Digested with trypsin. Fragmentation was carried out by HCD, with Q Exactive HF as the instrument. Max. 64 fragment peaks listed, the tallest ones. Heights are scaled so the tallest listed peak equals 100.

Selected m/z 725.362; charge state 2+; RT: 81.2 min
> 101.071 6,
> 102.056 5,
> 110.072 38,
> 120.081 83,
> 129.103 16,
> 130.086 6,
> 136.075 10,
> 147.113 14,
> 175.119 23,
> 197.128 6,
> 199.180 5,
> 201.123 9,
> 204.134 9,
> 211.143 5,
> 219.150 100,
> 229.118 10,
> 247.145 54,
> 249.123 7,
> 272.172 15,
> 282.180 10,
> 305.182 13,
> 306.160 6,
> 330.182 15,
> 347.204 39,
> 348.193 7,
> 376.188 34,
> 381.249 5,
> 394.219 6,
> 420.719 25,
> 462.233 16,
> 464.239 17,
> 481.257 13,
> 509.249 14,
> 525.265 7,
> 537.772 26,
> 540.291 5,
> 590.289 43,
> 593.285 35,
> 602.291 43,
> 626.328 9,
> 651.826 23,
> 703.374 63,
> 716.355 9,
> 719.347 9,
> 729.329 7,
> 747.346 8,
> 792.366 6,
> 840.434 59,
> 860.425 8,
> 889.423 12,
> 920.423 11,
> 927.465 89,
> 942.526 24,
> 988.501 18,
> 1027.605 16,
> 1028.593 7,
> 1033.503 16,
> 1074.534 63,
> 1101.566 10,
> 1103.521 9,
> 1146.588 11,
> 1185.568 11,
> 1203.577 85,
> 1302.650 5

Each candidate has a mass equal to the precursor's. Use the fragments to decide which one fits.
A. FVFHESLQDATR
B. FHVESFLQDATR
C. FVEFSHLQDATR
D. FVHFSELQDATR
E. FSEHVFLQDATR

FVEFSHLQDATR, option C.

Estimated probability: 99%
Ion assignments: {"Q immonium": 101.071, "E immonium": 102.056, "H immonium": 110.072, "F immonium": 120.081, "y1": 175.119, "VE-CO internal": 201.123, "a2": 219.150, "VE internal": 229.118, "b2": 247.145, "y3-NH3": 330.182, "y3": 347.204, "a3": 348.193, "b3": 376.188, "y7²⁺": 420.719, "y4": 462.233, "y8²⁺": 464.239, "y9²⁺": 537.772, "y5": 590.289, "y10-H2O²⁺": 593.285, "y10²⁺": 602.291, "y11²⁺": 651.826, "y6": 703.374, "parent-H2O²⁺": 716.355, "b6-H2O": 729.329, "b6": 747.346, "y7": 840.434, "b7": 860.425, "y8": 927.465, "b8": 988.501, "y9": 1074.534, "b9": 1103.521, "y10-H2O": 1185.568, "y10": 1203.577, "y11": 1302.650}